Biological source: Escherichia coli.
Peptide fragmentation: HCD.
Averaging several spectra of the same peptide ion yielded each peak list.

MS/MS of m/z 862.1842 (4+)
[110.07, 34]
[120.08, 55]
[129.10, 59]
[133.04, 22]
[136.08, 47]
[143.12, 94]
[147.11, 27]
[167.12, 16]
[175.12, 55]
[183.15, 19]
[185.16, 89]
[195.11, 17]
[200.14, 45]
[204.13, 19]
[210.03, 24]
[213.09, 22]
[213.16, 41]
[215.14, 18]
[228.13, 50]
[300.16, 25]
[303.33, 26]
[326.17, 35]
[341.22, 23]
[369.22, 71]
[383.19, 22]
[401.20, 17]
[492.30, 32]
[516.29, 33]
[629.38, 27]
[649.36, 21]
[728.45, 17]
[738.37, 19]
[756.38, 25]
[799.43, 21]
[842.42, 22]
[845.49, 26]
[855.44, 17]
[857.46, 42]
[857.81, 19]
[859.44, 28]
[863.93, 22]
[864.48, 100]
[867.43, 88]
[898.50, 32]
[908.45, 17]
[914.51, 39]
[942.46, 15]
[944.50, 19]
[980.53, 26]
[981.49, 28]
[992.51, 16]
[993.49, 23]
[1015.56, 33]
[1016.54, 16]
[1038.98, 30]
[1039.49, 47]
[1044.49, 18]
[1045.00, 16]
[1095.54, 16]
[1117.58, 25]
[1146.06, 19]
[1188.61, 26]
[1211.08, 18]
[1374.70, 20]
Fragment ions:
- H immonium, 110.07
- F immonium, 120.08
- Y immonium, 136.08
- y1+, 175.12
- int. AVE, 300.16
- int. AVET, 401.20
- y4+, 492.30
- y12++, 756.38
- y14++, 842.42
- y7+, 867.43
- y8+, 980.53
- y16++, 981.49
- y17++, 1038.98
- y17++ M+1, 1039.49
- y18++, 1095.54
- y9+, 1117.58
- y19++, 1146.06
- y10+, 1188.61
- y11+, 1374.70
Suggested sequence: DWVVSLRAVETIDFMTAHWAHLPYDFLGR [90%]
PTMs: none
Intensity explained: 31%
Bonds covered: 13 of 28
Species: Escherichia coli